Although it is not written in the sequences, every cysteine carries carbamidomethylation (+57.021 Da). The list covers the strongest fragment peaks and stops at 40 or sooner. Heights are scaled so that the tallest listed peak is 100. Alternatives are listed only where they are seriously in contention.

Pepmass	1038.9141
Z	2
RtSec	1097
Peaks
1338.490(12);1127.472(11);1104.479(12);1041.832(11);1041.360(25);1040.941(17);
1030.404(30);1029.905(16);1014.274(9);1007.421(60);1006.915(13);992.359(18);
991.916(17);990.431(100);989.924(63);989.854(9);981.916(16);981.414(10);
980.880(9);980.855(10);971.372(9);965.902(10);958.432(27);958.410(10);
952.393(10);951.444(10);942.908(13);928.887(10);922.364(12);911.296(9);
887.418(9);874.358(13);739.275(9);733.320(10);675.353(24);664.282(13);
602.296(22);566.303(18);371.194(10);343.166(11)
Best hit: VQNLM(+15.99)HGDEDEEPQS(+79.97)PR (moderate, 65%)
Explained peaks:
| m/z | ion |
|---|---|
| 566.303 | y5-H3PO4 |
| 602.296 | b5 |
| 664.282 | y5 |
| 675.353 | b6-CH4SO |
| 922.364 | y7 |
| 980.880 | y16-NH3^2 |
| 989.924 | p-H3PO4^2 |
| 990.431 | p-H3PO4^2+i |
| 1006.915 | p-CH4SO^2 |
| 1029.905 | p-H2O^2 |
| 1030.404 | p-NH3^2 |
| 1338.490 | y11 |

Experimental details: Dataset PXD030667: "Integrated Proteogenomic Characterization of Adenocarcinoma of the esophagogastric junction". Species: Homo sapiens. Cleaved with trypsin. What were the spectra measured on? autoflex.